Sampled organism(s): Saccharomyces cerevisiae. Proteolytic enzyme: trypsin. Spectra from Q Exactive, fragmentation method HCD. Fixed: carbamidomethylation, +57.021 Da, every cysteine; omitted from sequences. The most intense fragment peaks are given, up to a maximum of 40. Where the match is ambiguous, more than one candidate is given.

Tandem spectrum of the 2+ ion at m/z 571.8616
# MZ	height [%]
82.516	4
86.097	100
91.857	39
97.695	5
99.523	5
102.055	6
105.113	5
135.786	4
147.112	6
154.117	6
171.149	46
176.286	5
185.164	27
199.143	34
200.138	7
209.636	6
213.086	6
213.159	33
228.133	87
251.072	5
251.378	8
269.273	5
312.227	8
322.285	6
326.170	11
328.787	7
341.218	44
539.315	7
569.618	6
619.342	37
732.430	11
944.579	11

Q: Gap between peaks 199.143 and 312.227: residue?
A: The interval measures 113.084 and matches leucine or isoleucine (L/I), residue mass 113.084.

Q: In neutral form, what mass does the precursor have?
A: First m/z − 1.00728, then × 2: 1141.709 Da.

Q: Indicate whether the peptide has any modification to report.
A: The answer is no.

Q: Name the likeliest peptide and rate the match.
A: VVLVIPDIFK 0.99

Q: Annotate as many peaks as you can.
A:
86.097  Imm-L/I
147.112  y1
171.149  a2
185.164  int. VL-CO
199.143  b2
213.086  int. PD
213.159  int. VL
312.227  b3
326.170  int. IPD
619.342  y5
732.430  y6
944.579  y8